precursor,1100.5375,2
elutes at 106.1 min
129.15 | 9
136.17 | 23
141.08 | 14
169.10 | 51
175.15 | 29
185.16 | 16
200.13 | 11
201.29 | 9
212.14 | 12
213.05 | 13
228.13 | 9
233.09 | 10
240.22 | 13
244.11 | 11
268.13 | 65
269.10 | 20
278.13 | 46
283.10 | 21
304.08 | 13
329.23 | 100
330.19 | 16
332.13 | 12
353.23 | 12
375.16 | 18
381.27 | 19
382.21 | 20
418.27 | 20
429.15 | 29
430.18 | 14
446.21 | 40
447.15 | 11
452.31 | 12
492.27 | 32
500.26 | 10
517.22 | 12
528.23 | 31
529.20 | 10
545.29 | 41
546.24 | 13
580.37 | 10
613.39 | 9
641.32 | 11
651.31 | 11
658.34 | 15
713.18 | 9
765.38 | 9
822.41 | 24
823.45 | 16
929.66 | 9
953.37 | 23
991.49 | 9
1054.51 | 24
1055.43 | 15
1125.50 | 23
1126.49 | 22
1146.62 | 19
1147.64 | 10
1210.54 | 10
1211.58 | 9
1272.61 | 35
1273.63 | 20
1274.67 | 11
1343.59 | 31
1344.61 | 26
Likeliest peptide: YNPAVIAQAFATMGC[Carbamidomethyl]LYPGR - 0.99
Modifications: carbamidomethylation on C15; Molecular formula: C99H150N26O27S2; Theoretical neutral mass: 2199.0605 Da; Error: -0.0 ppm; Share of listed intensity explained: 57%; Bonds covered: 15 of 19; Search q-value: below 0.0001; Protein match: F420-dependent glucose-6-phosphate dehydrogenase (fgd, A0QQJ4); Measured neutral mass: 2199.060 Da
Fragment assignments: y1 (175.15), b2 (278.13), y3 (329.23), b3 (375.16), a4 (418.27), b4-NH3 (429.15), b4 (446.21), b4 isotope (447.15), y4 (492.27), a5 (517.22), b5-NH3 (528.23), b5-NH3 isotope (529.20), b5 (545.29), b5 isotope (546.24), b6-NH3 (641.32), b6 (658.34), y6 (765.38), y7 (822.41), y7 isotope (823.45), y8 (953.37), y9 (1054.51), y9 isotope (1055.43), y10 (1125.50), b11 (1146.62), b11 isotope (1147.64), y11 (1272.61), y11 isotope (1273.63), y12 (1343.59), y12 isotope (1344.61)

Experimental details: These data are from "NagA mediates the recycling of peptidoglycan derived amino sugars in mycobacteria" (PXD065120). organism=Mycolicibacterium smegmatis. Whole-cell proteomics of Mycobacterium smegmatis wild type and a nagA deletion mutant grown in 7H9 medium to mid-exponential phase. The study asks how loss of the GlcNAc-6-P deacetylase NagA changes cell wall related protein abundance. Recorded for this sample: material: whole cells; medium: Middlebrook 7H9; time: mid-exponential phase (OD600 0.8); genotype: nagA deletion mutant. Enzyme used for proteolysis: trypsin. Data were collected on Orbitrap Fusion. MS2 resolution: low (0.5 m/z tolerance).